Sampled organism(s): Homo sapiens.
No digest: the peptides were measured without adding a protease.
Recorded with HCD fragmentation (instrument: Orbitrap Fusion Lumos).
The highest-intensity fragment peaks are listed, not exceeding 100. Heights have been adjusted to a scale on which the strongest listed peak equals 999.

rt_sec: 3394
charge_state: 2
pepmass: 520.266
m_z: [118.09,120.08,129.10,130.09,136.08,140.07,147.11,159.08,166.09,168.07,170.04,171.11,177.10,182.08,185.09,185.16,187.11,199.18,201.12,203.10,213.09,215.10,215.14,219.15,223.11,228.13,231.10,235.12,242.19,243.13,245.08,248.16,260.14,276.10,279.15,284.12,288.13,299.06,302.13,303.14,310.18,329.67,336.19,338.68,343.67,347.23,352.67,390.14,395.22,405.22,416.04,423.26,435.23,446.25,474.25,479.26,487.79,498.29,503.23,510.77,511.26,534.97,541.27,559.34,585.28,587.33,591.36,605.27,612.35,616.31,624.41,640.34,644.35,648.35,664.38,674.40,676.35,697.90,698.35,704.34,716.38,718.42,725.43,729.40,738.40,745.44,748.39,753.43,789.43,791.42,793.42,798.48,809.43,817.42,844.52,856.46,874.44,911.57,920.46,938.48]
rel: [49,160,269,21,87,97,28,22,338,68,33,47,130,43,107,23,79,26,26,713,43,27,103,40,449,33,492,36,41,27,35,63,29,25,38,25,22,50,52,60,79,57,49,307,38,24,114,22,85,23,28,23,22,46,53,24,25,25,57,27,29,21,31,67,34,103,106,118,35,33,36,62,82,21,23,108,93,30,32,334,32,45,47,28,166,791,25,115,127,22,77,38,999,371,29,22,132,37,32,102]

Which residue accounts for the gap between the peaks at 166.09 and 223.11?
A residue mass of 57.02, that of glycine (G), matches the observed gap of 57.02.

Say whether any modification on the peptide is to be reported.
Yes, the peptide bears oxidation on M4.

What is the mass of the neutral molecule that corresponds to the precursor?
A neutral mass of 1038.517 Da follows from (m/z − 1.00728) × 2.

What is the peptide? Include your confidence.
TEAM[Oxidation]RVIGF
Estimated confidence: 99%

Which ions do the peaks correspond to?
{"120.08": "F immonium", "166.09": "y1", "171.11": "int(IG)", "203.10": "a2", "213.09": "b2-H2O", "223.11": "y2", "231.10": "b2", "284.12": "b3-H2O", "302.13": "b3", "303.14": "b5^2", "336.19": "y3", "343.67": "b6-H2O^2", "352.67": "b6^2", "405.22": "y7^2", "474.25": "int(AM[Oxidation]RV)", "511.26": "precursor-H2O^2", "541.27": "b5-CH4SO", "591.36": "y5", "605.27": "b5", "640.34": "b6-CH4SO", "674.40": "y6-CH4SO", "676.35": "a6", "704.34": "b6", "738.40": "y6", "745.44": "y7-CH4SO", "753.43": "b7-CH4SO", "789.43": "a7", "809.43": "y7", "817.42": "b7", "874.44": "b8", "920.46": "y8-H2O", "938.48": "y8"}